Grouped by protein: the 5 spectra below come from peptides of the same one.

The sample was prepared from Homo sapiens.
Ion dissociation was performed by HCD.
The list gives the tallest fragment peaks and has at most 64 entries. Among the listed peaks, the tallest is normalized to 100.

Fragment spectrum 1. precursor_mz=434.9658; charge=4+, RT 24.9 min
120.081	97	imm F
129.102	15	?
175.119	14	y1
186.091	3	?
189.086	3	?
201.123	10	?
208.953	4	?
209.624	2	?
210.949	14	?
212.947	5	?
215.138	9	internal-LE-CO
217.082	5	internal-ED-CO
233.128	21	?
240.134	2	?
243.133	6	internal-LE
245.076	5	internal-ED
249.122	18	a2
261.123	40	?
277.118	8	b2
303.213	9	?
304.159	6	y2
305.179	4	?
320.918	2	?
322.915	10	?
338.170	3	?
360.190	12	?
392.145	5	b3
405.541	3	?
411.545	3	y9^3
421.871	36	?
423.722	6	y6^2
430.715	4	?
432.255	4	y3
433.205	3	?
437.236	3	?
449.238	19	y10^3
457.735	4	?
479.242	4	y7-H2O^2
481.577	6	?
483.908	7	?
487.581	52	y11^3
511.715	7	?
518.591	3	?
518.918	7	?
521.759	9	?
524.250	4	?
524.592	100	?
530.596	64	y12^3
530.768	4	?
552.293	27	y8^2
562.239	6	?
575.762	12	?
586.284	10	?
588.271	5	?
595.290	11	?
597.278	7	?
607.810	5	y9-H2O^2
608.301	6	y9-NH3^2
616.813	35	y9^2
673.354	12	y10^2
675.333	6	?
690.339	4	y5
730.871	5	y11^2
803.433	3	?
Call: FEDLEKEREEKER
Confidence in the match: very strong

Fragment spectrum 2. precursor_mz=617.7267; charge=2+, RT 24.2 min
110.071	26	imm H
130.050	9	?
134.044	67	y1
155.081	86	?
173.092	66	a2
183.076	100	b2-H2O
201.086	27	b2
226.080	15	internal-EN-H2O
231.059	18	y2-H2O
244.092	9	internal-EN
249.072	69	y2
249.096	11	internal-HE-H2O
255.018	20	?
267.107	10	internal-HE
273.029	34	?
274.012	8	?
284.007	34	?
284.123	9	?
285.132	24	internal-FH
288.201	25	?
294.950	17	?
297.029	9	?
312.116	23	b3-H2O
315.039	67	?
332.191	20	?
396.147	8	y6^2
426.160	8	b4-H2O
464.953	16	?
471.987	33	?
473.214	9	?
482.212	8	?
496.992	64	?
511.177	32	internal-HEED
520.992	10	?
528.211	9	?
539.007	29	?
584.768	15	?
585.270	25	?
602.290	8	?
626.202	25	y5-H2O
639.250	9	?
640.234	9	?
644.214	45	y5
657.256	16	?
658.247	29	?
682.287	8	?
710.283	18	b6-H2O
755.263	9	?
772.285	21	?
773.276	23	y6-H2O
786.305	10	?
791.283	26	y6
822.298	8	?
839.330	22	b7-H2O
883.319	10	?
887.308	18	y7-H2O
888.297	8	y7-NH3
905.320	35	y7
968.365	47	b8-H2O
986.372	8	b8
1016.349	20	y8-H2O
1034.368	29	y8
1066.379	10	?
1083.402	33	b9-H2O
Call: EAENFHEEDD
Confidence in the match: very strong

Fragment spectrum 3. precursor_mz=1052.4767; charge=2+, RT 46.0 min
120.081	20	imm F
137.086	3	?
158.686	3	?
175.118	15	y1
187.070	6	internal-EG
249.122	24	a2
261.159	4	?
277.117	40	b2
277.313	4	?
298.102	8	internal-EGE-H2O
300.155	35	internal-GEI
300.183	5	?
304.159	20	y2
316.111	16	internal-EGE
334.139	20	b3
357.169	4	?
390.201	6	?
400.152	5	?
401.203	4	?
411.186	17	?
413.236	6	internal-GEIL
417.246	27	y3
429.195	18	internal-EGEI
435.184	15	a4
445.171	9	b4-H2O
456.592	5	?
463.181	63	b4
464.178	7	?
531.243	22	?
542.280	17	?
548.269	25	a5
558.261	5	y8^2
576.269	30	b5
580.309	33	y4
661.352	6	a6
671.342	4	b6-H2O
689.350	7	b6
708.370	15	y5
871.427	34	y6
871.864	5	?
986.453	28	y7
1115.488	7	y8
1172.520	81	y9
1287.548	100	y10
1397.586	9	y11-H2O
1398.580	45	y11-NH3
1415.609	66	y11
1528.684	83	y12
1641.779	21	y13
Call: FEGEILQDGEDYQYIER
Confidence in the match: very strong

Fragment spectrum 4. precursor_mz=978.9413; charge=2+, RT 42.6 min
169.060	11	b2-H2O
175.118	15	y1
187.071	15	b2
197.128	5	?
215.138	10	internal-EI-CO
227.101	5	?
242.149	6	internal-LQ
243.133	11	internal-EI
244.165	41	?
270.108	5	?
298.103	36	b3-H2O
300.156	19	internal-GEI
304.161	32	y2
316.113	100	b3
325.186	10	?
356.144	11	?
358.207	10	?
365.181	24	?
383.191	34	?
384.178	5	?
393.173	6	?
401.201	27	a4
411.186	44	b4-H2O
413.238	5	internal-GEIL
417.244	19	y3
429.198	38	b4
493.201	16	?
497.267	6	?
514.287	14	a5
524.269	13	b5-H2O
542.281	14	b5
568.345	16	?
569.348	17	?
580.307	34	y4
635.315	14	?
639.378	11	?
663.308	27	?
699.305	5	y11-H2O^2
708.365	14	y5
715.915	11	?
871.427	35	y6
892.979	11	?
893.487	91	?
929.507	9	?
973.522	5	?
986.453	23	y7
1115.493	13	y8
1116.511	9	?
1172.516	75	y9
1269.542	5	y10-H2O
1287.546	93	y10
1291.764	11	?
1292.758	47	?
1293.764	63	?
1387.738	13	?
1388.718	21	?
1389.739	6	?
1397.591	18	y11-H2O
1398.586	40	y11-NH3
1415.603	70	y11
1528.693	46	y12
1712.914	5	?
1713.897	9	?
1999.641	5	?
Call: EGEILQDGEDYQYIER
Confidence in the match: very strong

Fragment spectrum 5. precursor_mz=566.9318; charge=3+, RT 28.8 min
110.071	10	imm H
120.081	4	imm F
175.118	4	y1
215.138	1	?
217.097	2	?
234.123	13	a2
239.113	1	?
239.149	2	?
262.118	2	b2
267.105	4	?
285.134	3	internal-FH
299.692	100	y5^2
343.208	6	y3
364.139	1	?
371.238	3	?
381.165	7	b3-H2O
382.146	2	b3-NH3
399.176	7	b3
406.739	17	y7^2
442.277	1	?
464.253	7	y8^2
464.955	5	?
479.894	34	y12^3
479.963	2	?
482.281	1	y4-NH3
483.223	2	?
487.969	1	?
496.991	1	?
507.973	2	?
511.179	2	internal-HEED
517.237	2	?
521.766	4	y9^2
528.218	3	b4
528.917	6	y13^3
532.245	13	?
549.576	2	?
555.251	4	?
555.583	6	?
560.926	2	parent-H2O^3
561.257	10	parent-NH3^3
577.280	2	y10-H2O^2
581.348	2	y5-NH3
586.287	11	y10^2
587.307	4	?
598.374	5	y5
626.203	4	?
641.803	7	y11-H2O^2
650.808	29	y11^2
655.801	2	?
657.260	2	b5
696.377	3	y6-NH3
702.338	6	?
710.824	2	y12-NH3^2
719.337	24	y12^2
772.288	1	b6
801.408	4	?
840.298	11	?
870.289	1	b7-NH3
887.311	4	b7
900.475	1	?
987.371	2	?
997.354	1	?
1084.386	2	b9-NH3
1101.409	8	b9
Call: NFHEEDDVDVRPAR
Confidence in the match: very strong

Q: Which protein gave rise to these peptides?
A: Nexilin (NEXN, Q0ZGT2).

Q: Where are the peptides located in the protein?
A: FEDLEKEREEKER (189-201), EAENFHEEDD (485-494), NFHEEDDVDVRPAR (488-501), FEGEILQDGEDYQYIER (617-633), EGEILQDGEDYQYIER (618-633).

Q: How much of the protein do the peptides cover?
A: Sequence coverage is 7% (47 of 675 residues).